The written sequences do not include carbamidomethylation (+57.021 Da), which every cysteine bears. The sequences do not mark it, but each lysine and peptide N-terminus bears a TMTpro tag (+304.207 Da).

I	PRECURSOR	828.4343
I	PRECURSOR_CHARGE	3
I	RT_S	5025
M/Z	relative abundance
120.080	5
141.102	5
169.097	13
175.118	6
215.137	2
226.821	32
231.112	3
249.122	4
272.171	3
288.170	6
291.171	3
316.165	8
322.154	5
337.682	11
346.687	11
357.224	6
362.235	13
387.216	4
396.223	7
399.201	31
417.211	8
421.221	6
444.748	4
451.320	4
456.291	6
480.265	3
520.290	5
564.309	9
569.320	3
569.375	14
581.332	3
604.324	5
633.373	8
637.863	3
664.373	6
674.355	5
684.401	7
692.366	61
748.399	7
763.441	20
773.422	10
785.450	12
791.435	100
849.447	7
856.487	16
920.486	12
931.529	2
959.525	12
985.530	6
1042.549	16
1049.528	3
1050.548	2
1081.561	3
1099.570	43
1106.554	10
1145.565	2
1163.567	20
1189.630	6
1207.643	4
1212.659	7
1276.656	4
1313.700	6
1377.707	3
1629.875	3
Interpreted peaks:
175.118: y1
322.154: y2
421.221: y3
520.290: y4
633.373: y5
748.399: y6
849.447: y7
920.486: y8
1049.528: y9
1106.554: y10
1163.567: y11
1276.656: y12
1377.707: y13
362.235: b1
564.309: b2
692.366: b3
791.435: b4
959.525: b6
1207.643: b8
357.224: y3-CH4SO
456.291: y4-CH4SO
569.375: y5-CH4SO
684.401: y6-CH4SO
785.450: y7-CH4SO
856.487: y8-CH4SO
985.530: y9-CH4SO
1042.549: y10-CH4SO
1099.570: y11-CH4SO
1145.565: y11-H2O
1212.659: y12-CH4SO
1313.700: y13-CH4SO
674.355: b3-H2O
773.422: b4-H2O
1189.630: b8-H2O
664.373: a3
763.441: a4
931.529: a6
141.102: PA-CO internal
169.097: PA internal
215.137: TL internal
231.112: FT-H2O internal
249.122: FT internal
316.165: PAF internal
396.223: QVPA internal
417.211: PAFT internal
120.080: F immonium
Ranked matches:
* GW(+15.99)QVPAFTLGGEATDIVVM(+15.99)R [fairly high, 90%]
Modifications: oxidation on W2 and oxidation on M19
Calculated monoisotopic mass: 2482.2851 Da
Mass error: -1.6 ppm
Matched intensity: 80%
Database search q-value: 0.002
Precursor neutral mass: 2482.281 Da
Residues whose order the peaks leave open: P5-A6

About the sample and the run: The peptides come from proteins digested with trypsin. Spectra from Orbitrap Fusion Lumos.